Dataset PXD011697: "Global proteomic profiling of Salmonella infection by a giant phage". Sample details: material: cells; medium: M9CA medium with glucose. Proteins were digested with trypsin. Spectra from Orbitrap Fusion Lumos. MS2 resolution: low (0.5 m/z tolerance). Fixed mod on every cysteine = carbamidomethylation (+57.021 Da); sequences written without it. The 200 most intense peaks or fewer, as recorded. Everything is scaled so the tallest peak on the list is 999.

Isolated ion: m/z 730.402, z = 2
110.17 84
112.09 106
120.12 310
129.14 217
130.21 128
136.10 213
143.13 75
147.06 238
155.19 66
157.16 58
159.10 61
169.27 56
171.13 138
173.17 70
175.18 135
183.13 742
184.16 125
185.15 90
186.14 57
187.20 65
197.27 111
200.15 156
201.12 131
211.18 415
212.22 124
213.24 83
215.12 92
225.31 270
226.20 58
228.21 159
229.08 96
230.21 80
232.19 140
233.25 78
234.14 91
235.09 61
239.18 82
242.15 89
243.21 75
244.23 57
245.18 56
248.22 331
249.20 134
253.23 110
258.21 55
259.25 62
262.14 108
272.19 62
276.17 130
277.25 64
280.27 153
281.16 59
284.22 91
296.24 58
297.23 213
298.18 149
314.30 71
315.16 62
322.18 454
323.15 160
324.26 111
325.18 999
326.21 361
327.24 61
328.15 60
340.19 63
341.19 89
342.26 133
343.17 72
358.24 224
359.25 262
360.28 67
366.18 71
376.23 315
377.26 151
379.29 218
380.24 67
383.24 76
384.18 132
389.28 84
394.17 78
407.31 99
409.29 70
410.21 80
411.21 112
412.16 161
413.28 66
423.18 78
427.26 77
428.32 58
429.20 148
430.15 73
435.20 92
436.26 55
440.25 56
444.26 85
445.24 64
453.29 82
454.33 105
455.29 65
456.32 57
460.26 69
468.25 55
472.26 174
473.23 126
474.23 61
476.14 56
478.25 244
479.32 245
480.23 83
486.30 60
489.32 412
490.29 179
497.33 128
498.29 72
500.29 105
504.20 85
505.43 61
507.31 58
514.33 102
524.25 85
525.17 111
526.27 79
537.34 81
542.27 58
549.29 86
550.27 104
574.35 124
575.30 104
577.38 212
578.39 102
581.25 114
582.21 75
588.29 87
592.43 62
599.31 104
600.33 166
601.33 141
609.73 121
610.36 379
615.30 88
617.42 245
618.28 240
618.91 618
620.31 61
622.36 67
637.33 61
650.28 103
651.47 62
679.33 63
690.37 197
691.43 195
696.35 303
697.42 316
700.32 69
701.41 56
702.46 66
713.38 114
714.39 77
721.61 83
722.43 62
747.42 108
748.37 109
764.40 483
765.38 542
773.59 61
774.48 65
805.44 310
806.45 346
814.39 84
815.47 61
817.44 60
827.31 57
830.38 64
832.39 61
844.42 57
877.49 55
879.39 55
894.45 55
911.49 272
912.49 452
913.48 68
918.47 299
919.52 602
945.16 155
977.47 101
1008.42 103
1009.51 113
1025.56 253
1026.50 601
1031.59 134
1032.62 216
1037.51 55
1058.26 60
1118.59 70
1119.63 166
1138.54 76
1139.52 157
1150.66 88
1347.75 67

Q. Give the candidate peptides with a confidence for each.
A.
* (-17.03)-QLPLNFFQIQTK - almost certain, 99%

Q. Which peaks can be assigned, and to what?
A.
- b1, 112.09
- immonium F, 120.12
- y1-H2O, 129.14
- y1, 147.06
- y2, 248.22
- b3, 322.18
- y3-H2O, 358.24
- y3-NH3, 359.25
- y3-NH3 M+1, 360.28
- y3, 376.23
- a4, 407.31
- b4, 435.20
- y4-NH3, 472.26
- y4, 489.32
- y4 M+1, 490.29
- b5, 549.29
- y5-H2O, 599.31
- y5-NH3, 600.33
- y5, 617.42
- b6-NH3, 679.33
- b6, 696.35
- precursor-H2O++, 721.61
- y6-NH3, 747.42
- y6, 764.40
- y7-NH3, 894.45
- y7, 911.49
- y8, 1025.56
- y9, 1138.54

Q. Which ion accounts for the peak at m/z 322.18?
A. The ion at m/z 322.18 is b3, corresponding to the first 3 residues (QLP), charge 1+.

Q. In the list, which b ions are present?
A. b1, b3, b4, b5 and b6.

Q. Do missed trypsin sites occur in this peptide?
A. There are none.